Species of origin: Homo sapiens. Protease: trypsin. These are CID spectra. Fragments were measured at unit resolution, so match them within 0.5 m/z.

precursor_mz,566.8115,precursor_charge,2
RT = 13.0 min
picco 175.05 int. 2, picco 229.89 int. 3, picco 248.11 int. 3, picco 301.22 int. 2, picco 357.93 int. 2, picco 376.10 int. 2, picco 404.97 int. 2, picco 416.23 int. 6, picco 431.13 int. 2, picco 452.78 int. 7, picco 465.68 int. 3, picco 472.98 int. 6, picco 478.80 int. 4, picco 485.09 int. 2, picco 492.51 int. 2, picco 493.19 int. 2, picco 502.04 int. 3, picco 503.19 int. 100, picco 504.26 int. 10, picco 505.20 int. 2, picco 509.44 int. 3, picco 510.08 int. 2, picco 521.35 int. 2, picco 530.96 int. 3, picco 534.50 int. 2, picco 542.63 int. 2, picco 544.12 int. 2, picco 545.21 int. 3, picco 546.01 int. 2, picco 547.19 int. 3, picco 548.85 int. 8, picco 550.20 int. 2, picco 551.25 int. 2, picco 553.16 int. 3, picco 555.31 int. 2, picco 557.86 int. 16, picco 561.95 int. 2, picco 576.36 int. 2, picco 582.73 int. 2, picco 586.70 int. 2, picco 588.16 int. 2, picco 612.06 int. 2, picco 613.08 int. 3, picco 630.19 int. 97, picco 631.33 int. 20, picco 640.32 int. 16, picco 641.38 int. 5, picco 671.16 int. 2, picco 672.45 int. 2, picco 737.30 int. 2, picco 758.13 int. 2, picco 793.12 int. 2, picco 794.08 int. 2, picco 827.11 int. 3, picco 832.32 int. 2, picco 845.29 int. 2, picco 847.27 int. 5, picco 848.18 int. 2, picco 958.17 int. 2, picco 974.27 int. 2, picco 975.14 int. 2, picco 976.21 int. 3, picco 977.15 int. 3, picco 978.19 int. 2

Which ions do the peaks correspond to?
{"b3+": 503.19, "y6+": 630.19, "y6+ isotope": 631.33, "parent-H2O++": 557.86, "b3+ isotope": 504.26, "y8+": 832.32}

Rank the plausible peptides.
(tmt)-ASDPASSLR (firm)